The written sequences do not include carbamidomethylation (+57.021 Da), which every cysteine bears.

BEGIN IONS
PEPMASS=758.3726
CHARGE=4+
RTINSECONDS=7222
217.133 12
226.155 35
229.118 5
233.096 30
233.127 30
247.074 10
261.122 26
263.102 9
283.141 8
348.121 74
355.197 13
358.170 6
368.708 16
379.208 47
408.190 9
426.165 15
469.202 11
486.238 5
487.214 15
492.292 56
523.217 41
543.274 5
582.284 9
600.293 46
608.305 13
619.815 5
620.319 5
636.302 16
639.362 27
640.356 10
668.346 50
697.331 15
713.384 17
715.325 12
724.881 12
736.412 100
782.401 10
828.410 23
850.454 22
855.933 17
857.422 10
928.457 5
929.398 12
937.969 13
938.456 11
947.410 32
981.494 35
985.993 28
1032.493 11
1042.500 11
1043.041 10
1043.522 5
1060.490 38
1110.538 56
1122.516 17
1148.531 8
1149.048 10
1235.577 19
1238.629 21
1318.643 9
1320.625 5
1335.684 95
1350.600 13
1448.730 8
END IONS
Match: TMDIGGDKELPYFDLPKEMNPFLGFR [0.99]
Mods: none; Molecular formula: C139H208N32O40S2; Theoretical neutral mass: 3029.4667 Da; Precursor mass error: -1.8 ppm; Bonds covered: 17 of 25; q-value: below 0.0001; Neutral mass: 3029.461 Da
Fragment ions:
- y6, 736.412
- y11, 1335.684
- b3, 348.121
- y4, 492.292
- y9, 1110.538
- y11^2, 668.346
- y3, 379.208
- int(PYFD), 523.217
- b10, 1060.490
- int(PK), 226.155
- y8, 981.494
- b9, 947.410
- int(PY-CO), 233.127
- b2, 233.096
- y16^2, 985.993
- y5, 639.362
- int(PY), 261.122
- y7, 850.454
- y10, 1238.629
- y14^2, 855.933
- y6^2, 368.708
- int(PYFDL), 636.302
- int(PKEMNP), 697.331
- int(YFD), 426.165
- int(PKE), 355.197
- b9-H2O, 929.398
- y12^2, 724.881
- a10, 1032.493
- y13^2, 782.401
- y22^3, 857.422
- int(MD), 247.074
- int(FD), 263.102
- int(PYF), 408.190
- int(GGDK), 358.170
- int(DI), 229.118
- y10^2 iso1, 620.319
- y15-H2O^2, 928.457
- y10^2, 619.815
- int(PKEM), 486.238

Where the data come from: The biological source of the sample is Streptococcus mutans serotype C. Sample details: material: cytoplasmic membrane; medium: Terleckyj defined medium; genotype: sfp deletion. Enzyme: trypsin. The measurements were made on Q Exactive HF.